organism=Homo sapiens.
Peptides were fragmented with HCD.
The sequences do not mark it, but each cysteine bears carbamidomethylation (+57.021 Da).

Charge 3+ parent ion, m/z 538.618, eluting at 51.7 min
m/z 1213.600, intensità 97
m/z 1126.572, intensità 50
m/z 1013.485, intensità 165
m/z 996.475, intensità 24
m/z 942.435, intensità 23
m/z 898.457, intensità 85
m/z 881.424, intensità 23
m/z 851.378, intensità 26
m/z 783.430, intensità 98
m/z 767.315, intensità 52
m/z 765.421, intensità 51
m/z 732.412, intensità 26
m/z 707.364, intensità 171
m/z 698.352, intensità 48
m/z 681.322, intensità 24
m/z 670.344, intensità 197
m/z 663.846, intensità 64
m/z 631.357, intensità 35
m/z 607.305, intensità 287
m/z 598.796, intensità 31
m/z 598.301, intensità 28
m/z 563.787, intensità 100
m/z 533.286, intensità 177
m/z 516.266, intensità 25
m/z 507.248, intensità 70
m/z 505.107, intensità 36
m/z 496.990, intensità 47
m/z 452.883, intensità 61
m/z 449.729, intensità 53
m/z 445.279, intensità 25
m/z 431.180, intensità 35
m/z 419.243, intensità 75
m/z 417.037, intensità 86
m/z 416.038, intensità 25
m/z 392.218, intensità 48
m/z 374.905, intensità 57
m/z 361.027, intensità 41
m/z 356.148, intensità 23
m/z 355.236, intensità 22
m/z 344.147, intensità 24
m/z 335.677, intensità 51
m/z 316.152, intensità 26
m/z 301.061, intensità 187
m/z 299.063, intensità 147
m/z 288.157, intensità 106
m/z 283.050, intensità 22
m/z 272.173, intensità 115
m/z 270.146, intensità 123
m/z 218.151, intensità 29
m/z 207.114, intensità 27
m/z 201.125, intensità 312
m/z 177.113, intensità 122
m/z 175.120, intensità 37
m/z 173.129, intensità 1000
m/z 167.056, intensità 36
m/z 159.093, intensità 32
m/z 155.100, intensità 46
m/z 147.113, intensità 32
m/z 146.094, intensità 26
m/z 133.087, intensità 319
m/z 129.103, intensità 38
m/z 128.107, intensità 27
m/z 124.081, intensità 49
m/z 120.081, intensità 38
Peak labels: y1 +R = 175.120 | y2 +P = 272.173 | y3 +F = 419.243 | y4 +N = 533.286 | y5 +H = 670.344 | y5++ = 335.677 | y6 +L = 783.430 | y6++ = 392.218 | y7 +D = 898.457 | y7++ = 449.729 | y8 +D = 1013.485 | y8++ = 507.248 | y9 +L = 1126.572 | y9++ = 563.787 | y10 +S = 1213.600 | y10++ = 607.305 | y11++ +L = 663.846 | y12++ +S = 707.364 | b2 +SL = 201.125 | b3 +S = 288.157 | b11++ = 598.301 | y7-NH3 = 881.424 | y10-NH3++ = 598.796 | y12-H2O++ = 698.352 | b3-H2O = 270.146 | a2 = 173.129 | internal-SLD = 316.152 | internal-LDD = 344.147 | internal-SLDD = 431.180 | immonium F = 120.081
Assignment: SLSLSLDDLHNFPR
P(correct): 0.99
Mods: none
Intensity explained: 67%
Bonds covered: 12 of 13
Source protein: Sulfite oxidase, mitochondrial (SUOX, P51687)
Position in protein: 242-255
Measured neutral mass: 1612.832 Da
Order not fixed by the main ion series: S1-L2